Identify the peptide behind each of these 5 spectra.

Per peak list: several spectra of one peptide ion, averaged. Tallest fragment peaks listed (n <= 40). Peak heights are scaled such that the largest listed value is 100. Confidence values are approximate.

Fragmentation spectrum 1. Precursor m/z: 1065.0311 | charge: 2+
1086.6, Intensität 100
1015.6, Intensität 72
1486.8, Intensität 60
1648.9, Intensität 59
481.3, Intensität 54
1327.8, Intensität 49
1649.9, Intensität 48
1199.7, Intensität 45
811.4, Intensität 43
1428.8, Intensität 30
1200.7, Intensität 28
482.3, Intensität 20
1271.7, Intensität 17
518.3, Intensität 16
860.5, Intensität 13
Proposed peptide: PAAIQYGTGAIAGFFSEDSVK, probability 0.90
Elemental formula: C97H145N23O31
Bonds covered: 7 of 20
Residues whose order the peaks leave open: P1-Q5, Y6-G7, G9-A10, G13-F14, F15-K21
Peaks accounted for: 481.3 is b5 | 482.3 is b5 13C | 811.4 is y7 | 1015.6 is y9 | 1086.6 is y10 | 1199.7 is y11 | 1200.7 is y11 13C | 1327.8 is y13 | 1428.8 is y14 | 1648.9 is y16 | 1649.9 is y16 13C

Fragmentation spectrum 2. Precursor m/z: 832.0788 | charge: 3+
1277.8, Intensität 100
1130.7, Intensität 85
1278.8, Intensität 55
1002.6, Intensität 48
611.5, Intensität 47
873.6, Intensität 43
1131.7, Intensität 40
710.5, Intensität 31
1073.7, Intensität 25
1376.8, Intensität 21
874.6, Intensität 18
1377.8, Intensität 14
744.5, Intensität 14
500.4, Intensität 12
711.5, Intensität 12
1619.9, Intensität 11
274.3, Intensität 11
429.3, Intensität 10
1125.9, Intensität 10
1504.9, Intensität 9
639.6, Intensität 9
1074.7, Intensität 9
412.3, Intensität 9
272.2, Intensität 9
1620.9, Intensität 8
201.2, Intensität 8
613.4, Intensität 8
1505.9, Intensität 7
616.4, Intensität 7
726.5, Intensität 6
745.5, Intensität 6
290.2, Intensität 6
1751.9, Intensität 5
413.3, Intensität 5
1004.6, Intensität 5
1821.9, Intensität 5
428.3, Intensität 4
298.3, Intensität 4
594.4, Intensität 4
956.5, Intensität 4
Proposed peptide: LMSAAQAAMDQVFGAEYVSLHVR, probability 0.99
Elemental formula: C109H172N30O33S2
Bonds covered: 14 of 22
Residues whose order the peaks leave open: L1-M2, S3-A7, S19-H21, V22-R23
Peaks accounted for: 274.3 is y2 | 428.3 is y7-H2O^2 | 594.4 is y5-NH3 | 611.5 is y5 | 639.6 is y11^2 | 710.5 is y6 | 726.5 is b8-H2O | 744.5 is b8 | 745.5 is b8 13C | 873.6 is y7 | 874.6 is y7 13C | 1002.6 is y8 | 1073.7 is y9 | 1074.7 is y9 13C | 1125.9 is y21^2 | 1130.7 is y10 | 1131.7 is y10 13C | 1277.8 is y11 | 1278.8 is y11 13C | 1376.8 is y12 | 1377.8 is y12 13C | 1504.9 is y13 | 1505.9 is y13 13C | 1619.9 is y14 | 1620.9 is y14 13C | 1821.9 is y16

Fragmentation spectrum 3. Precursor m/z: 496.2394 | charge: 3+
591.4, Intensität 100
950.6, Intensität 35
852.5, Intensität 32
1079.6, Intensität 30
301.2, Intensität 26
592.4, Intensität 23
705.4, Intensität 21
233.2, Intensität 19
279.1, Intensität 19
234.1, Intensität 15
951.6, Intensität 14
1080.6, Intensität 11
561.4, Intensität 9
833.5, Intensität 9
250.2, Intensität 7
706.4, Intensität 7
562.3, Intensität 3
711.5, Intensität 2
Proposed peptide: MFEEVFIYHGSK, probability 0.90
Elemental formula: C70H99N15O19S
Bonds covered: 4 of 11
Residues whose order the peaks leave open: M1-F2, V5-I7, Y8-K12
Peaks accounted for: 279.1 is b2 | 591.4 is y5 | 592.4 is y5 13C | 833.5 is y7-H2O | 950.6 is y8 | 951.6 is y8 13C | 1079.6 is y9 | 1080.6 is y9 13C

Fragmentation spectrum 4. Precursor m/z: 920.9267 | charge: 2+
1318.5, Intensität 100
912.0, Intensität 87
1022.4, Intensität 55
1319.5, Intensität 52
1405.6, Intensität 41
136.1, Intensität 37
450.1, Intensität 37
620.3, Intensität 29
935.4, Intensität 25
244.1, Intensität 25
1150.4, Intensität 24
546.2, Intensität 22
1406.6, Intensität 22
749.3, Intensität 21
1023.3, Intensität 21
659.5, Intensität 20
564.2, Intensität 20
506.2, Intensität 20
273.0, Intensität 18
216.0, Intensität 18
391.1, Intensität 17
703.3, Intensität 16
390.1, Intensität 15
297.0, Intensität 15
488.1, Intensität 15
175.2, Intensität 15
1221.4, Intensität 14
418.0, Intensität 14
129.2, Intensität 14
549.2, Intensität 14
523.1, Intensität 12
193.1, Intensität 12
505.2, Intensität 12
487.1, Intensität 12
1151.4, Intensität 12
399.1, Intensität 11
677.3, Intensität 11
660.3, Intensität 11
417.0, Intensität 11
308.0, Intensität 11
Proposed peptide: QSGYSPAQSWEAVSTSR, probability 0.99
Elemental formula: C78H117N23O29
Bonds covered: 11 of 16
Residues whose order the peaks leave open: Q1-S2, P6-A7, E11-A12, S14-S16
Peaks accounted for: 136.1 is imm(Y) | 175.2 is y1 | 216.0 is b2 | 244.1 is y2-H2O | 273.0 is b3 | 418.0 is b4-H2O | 450.1 is y4 | 505.2 is b5-H2O | 506.2 is b5-NH3 | 523.1 is b5 | 549.2 is y5 | 620.3 is y6 or b6 | 703.3 is y13^2 | 749.3 is y7 | 912.0 is precursor-H2O^2 | 935.4 is y8 | 1022.4 is y9 | 1023.3 is y9 13C | 1150.4 is y10 | 1151.4 is y10 13C | 1221.4 is b11 or y11 | 1318.5 is y12 | 1319.5 is y12 13C | 1405.6 is y13 | 1406.6 is y13 13C

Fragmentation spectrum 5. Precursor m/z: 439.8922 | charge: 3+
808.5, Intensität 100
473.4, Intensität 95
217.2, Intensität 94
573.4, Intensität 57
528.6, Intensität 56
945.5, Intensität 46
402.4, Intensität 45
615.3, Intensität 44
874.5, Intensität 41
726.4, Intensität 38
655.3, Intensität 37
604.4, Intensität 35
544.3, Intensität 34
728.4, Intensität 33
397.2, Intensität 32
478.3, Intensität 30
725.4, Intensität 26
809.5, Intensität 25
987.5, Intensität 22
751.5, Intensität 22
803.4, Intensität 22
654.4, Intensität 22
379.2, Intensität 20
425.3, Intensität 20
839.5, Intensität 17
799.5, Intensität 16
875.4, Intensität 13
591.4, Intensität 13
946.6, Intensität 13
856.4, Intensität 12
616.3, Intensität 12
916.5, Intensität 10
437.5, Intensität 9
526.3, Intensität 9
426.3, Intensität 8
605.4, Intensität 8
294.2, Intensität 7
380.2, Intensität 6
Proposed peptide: LMQHGFSDAIAK, probability 0.99
Elemental formula: C58H92N16O17S
Bonds covered: 6 of 11
Residues whose order the peaks leave open: L1-Q3, S7-D8, I10-K12
Peaks accounted for: 217.2 is a2 | 402.4 is y4 | 473.4 is y9^2 | 604.4 is y6 | 605.4 is y6 13C | 751.5 is y7 | 808.5 is y8 | 809.5 is y8 13C | 916.5 is b8 | 945.5 is y9 | 946.6 is y9 13C | 987.5 is b9

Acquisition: The sample was taken from Zea mays. Ion dissociation was performed by HCD. Expect fragment mass errors of up to 0.5 m/z.